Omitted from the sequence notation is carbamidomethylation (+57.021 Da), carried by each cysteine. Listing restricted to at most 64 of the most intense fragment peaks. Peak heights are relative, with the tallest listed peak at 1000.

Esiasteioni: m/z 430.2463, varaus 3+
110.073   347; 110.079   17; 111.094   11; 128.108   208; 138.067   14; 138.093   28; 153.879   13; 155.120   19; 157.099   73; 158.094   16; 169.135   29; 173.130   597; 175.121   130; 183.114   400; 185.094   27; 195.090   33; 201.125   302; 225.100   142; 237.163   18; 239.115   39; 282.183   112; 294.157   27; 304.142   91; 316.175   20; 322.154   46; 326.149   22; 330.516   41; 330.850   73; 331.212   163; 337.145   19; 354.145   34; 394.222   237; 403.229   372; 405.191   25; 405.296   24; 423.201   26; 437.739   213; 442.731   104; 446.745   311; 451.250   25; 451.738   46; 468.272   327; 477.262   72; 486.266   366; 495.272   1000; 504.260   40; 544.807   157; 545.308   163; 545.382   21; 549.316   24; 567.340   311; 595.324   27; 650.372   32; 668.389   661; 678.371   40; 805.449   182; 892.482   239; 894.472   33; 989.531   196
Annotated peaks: [(175.121, "y1"), (331.212, "y3"), (468.272, "y4"), (567.340, "y5"), (668.389, "y6"), (805.449, "y7"), (403.229, "y7^2+"), (892.482, "y8"), (446.745, "y8^2+"), (989.531, "y9"), (495.272, "y9^2+"), (330.516, "y9^3+"), (544.807, "y10^2+"), (201.125, "b2"), (158.094, "y1-NH3"), (451.250, "y4-NH3"), (650.372, "y6-H2O"), (394.222, "y7-H2O^2+"), (437.739, "y8-H2O^2+"), (486.266, "y9-H2O^2+"), (183.114, "b2-H2O"), (282.183, "b3-H2O"), (173.130, "a2"), (157.099, "GV internal"), (185.094, "PS internal"), (195.090, "HG internal"), (225.100, "SH internal"), (239.115, "HT internal"), (294.157, "VHG internal"), (304.142, "PSH-H2O internal"), (322.154, "PSH internal"), (326.149, "SHT internal"), (423.201, "PSHT internal"), (110.073, "imm. H"), (545.308, "y10^2+ isotope")]
Proposed peptide: VTVPSHTVHGVR, 99%
Calculated mass: 1287.7048 Da | Neutral mass: 1287.717 Da | Order not fixed by the main ion series: V1-T2, G10-V11

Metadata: Source organism: Homo sapiens. Proteolysis was carried out with trypsin. Which fragmentation method? HCD.